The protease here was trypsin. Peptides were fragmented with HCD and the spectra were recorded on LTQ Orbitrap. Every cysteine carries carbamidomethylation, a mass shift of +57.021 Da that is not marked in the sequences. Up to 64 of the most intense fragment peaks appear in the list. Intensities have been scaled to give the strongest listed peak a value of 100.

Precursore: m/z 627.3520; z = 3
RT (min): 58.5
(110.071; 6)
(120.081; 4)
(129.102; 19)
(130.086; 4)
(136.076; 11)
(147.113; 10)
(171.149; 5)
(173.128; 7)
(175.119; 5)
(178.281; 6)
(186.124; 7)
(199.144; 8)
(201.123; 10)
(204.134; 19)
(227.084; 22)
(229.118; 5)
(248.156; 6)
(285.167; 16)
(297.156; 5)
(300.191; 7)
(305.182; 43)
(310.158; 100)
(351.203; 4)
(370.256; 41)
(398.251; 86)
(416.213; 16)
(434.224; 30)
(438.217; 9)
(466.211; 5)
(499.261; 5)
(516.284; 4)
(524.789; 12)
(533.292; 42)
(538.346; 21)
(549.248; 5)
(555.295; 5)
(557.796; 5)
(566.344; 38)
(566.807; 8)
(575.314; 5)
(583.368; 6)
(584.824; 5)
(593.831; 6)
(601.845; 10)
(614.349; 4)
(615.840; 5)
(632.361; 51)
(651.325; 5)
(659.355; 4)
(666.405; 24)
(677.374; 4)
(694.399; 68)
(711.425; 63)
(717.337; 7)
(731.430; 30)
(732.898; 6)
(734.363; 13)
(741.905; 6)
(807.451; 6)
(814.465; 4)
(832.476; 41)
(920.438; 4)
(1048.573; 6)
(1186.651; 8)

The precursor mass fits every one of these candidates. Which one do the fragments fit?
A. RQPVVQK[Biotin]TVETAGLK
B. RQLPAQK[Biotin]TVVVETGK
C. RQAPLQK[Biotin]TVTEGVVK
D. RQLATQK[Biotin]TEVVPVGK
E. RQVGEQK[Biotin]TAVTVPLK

RQLPAQK[Biotin]TVVVETGK, listed as B. b and y ions matched: 2 for A, 19 for B, 13 for C, 5 for D and 2 for E.

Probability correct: 90%
Peak assignments: 147.113 y1 | 204.134 y2 | 305.182 y3 | 434.224 y4 | 533.292 y5 | 632.361 y6 | 731.430 y7 | 832.476 y8 | 1186.651 y9 | 593.831 y9++ | 741.905 y12++ | 285.167 b2 | 398.251 b3 | 248.156 b4++ | 566.344 b5 | 694.399 b6 | 1048.573 b7 | 524.789 b7++ | 575.314 b8++ | 129.102 y1-H2O | 130.086 y1-NH3 | 186.124 y2-H2O | 416.213 y4-H2O | 614.349 y6-H2O | 814.465 y8-H2O | 584.824 y9-H2O++ | 732.898 y12-H2O++ | 677.374 b6-NH3 | 615.840 b9-H2O++ | 370.256 a3 | 538.346 a5 | 666.405 a6 | 171.149 VV-CO internal | 173.128 TV-CO internal | 199.144 VV internal | 201.123 TV internal | 229.118 VE internal | 297.156 PAQ internal | 300.191 TVV internal | 555.295 K[Biotin]TV internal | 651.325 PAQK[Biotin] internal